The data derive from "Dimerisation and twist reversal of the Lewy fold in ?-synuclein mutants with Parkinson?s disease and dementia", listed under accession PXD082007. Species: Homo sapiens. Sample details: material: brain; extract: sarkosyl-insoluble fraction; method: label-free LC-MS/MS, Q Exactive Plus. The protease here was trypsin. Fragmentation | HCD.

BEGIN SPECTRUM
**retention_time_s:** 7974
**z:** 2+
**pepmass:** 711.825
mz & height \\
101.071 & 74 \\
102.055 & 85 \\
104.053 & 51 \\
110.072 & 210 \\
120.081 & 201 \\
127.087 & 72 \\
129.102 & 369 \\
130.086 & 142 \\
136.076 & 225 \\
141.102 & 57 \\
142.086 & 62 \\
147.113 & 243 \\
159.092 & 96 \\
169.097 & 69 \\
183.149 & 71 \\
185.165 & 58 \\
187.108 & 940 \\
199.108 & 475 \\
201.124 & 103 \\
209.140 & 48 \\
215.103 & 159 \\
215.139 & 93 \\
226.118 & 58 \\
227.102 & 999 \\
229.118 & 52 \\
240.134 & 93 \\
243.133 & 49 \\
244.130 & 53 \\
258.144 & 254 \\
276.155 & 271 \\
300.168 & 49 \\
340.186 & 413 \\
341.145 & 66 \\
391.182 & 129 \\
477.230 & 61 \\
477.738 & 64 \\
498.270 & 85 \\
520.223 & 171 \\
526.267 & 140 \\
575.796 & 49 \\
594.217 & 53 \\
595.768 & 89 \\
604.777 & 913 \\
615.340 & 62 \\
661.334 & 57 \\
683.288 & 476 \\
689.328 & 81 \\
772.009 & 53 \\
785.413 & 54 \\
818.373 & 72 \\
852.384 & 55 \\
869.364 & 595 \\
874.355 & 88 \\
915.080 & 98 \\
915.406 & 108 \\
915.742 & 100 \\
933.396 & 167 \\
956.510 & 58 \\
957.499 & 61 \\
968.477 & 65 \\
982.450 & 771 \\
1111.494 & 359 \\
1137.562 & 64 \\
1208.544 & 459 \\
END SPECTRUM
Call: DVPELWYEDEK
Probability: 99%
Next best: n/a
Mods: none
Formula: C65H91N13O23
Calculated mass: 1421.6351 Da
Backbone bonds with an ion: 9 of 10
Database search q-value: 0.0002
Taxon: Homo sapiens
Specificity: one end was not made by the enzyme
Explained peaks:
mz,ion
227.102,int PE
187.108,a2
604.777,y9++
982.450,y7
869.364,y6
683.288,y5
199.108,int PE-CO
1208.544,y9
340.186,int PEL
129.102,y1-H2O
1111.494,y8
276.155,y2
258.144,y2-H2O
147.113,y1
136.076,Y immonium
520.223,y4
215.103,b2
130.086,y1-NH3
526.267,int PELW
391.182,y3
159.092,W immonium
215.139,int EL-CO
595.768,y9-H2O++
102.055,E immonium
689.328,int PELWY
818.373,int PELWYE
594.217,int WYED
300.168,int LW
243.133,int EL